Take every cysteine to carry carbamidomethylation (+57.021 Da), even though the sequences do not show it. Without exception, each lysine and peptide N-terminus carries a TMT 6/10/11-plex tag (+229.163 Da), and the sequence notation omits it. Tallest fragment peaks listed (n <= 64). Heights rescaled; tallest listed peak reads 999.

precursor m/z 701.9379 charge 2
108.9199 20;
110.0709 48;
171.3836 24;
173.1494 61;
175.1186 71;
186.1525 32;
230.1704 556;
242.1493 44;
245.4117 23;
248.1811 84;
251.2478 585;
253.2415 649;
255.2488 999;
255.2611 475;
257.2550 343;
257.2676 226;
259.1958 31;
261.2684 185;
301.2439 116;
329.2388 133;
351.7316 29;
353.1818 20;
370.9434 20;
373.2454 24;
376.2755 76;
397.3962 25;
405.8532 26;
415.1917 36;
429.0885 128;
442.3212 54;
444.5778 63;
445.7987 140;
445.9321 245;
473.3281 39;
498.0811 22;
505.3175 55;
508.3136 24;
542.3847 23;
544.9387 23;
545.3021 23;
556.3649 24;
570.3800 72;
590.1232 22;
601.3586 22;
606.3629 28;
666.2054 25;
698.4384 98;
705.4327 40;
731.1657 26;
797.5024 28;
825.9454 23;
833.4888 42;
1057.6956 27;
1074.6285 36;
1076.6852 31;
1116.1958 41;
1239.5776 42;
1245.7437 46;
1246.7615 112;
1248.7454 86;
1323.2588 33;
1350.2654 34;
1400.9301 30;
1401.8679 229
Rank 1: VLQQVTEK, probability 90%
Modifications: only the fixed ones | Intensity explained: 19% | Cleavages seen: 7 of 7 | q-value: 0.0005 | Source protein: Hydroxysteroid (11-beta) dehydrogenase 1-like a (A0A3Q2EB19) | Position in protein: 69-76 | Observed mass: 1401.861 Da | Residues whose order the peaks leave open: none
Fragment matches: 376.2755 is y1 +K | 505.3175 is y2 +E | 606.3629 is y3 +T | 705.4327 is y4 +V | 833.4888 is y5 +Q | 1074.6285 is y7 +LQ | 329.2388 is b1 +V | 442.3212 is b2 +L | 570.3800 is b3 +Q | 698.4384 is b4 +Q | 797.5024 is b5 +V | 301.2439 is a1 | 542.3847 is a3 | 230.1704 is cleaved tag

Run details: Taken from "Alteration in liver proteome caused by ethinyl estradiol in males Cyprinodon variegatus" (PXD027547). The sample derives from Cyprinodon variegatus. Conditions of this sample: run type: fraction series; material: liver; sex: male; TMT mix: 5 ethinyl estradiol 100 ng/L pools and 5 solvent control (DMSO) pools; time: 7 days exposure. The sample was digested using trypsin. For these measurements the instrument was LTQ Orbitrap Elite.